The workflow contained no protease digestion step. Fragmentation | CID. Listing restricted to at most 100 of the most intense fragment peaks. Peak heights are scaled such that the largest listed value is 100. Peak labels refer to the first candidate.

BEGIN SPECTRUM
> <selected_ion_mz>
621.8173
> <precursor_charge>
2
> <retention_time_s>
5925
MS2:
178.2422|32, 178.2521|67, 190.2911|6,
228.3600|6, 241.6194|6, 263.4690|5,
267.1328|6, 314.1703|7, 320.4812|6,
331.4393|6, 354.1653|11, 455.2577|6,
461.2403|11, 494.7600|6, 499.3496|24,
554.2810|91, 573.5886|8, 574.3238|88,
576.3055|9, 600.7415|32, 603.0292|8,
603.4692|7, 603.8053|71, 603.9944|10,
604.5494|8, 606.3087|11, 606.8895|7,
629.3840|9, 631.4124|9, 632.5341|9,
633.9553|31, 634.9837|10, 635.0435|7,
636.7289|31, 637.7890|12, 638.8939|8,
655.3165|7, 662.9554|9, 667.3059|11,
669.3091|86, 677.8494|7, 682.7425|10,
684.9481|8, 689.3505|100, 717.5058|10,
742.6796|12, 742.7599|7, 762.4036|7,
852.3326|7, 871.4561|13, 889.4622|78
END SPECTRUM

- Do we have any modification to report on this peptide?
  No modifications to list.

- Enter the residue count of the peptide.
  It contains 11 residues.

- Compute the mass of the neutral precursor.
  Computed: 1241.620 Da. Method: (m/z − 1.00728) × 2.

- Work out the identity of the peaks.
  y2 267.13 | y3 354.17 | y5 554.28 | y6 669.31 | b3 314.17 | b4 461.24 | b5 574.32 | b6 689.35 | b8 889.46 | b8-H2O 871.46

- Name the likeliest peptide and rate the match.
  1. AELFLDTVSTF	99%